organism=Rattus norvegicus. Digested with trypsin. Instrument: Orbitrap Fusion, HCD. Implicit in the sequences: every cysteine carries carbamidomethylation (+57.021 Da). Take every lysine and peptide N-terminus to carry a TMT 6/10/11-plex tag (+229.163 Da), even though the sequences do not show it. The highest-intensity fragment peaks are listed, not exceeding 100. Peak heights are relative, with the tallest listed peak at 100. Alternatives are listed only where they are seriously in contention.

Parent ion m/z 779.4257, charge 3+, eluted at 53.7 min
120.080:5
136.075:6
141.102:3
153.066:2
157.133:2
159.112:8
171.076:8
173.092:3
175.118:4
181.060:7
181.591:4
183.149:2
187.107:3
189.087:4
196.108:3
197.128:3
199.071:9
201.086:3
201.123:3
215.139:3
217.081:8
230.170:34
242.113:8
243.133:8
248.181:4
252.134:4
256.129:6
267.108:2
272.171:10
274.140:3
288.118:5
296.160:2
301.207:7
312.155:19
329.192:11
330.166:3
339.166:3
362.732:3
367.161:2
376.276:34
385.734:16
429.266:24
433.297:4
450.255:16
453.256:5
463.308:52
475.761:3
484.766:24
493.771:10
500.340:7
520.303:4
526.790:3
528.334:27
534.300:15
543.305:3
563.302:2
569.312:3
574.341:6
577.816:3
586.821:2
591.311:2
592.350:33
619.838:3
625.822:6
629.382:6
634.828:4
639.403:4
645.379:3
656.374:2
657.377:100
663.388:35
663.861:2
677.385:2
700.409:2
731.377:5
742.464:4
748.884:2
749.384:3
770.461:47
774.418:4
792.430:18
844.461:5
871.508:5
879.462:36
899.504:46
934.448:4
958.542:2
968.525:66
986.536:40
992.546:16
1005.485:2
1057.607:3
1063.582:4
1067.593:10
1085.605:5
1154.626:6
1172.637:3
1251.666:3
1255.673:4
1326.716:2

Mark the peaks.
376.276: y1
463.308: y2
592.350: y3
663.388: y4
792.430: y5
879.462: y6
992.546: y7
1063.582: y8
1251.666: y10
301.207: b1
429.266: b2
528.334: b3
657.377: b4
770.461: b5
899.504: b6
986.536: b7
1085.605: b8
1172.637: b9
574.341: y3-18
645.379: y4-18
774.418: y5-18
968.525: b7-18
1067.593: b8-18
1154.626: b9-18
1255.673: b10-18
1326.716: b11-18
500.340: a3
629.382: a4
742.464: a5
871.508: a6
958.542: a7
1057.607: a8
159.112: SV-28 internal
171.076: ST-18 internal
173.092: TA internal
187.107: SV internal
189.087: ST internal
199.071: ES-18 internal
201.086: EA internal
201.123: LS internal
215.139: EL-28 internal
217.081: ES internal
243.133: EL internal
256.129: SVS-18 internal
274.140: SVS internal
288.118: SEA internal
312.155: LES-18 internal
330.166: LES internal
230.170: whole tag

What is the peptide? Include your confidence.
* AQVELESVSTALSEAESK (99%)

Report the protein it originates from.
Myosin heavy chain 14 (Myh14, A0A8I6A9A3), residues 1347 to 1364.

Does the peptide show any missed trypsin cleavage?
Missed cleavages: none.

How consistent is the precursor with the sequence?
The calculated value is m/z 779.4248, and the resulting error is +1.2 ppm.

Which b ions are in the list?
b1, b2, b3, b4, b5, b6, b7, b8 and b9.